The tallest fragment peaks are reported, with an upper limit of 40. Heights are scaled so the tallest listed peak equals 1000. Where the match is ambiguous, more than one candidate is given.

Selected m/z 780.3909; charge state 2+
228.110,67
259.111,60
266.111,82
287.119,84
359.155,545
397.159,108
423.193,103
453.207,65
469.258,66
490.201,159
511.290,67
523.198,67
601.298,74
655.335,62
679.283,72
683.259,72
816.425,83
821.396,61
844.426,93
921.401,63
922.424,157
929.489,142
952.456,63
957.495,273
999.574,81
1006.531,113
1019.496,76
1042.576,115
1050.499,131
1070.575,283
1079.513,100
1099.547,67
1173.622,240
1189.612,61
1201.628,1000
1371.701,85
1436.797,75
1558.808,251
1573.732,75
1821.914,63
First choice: SDRTPVSTIIMPNE 85%
Molecular formula: C65H110N18O24S; Calculated monoisotopic mass: 1558.7661 Da; Explained intensity: 49%; Bonds covered: 4 of 13; Source protein: Lymphocyte antigen 75 (LY75, O60449); Precursor neutral mass: 1558.767 Da; Order taken from the database: S1-T8, P12-E14
Assignments: 359.155 is y3; 490.201 is y4; 844.426 is b8; 957.495 is b9; 1070.575 is b10; 1201.628 is b11; 816.425 is a8; 1173.622 is a11

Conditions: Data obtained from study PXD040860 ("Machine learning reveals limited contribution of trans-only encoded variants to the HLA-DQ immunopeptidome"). Sample organism: Homo sapiens. Experimental condition: run type: fraction series; strain: IHW09052; material: HLA-homozygous B lymphoblastoid cells; medium: RPMI with 15% fetal bovine serum and sodium pyruvate; extract: HLA-DQ-bound peptides (SPVL3 antibody affinity eluate); fraction: RP-HPLC fraction 21. No enzymatic digestion preceded the measurement of these peptides. The mass spectrometer used for acquisition was TripleTOF 5600.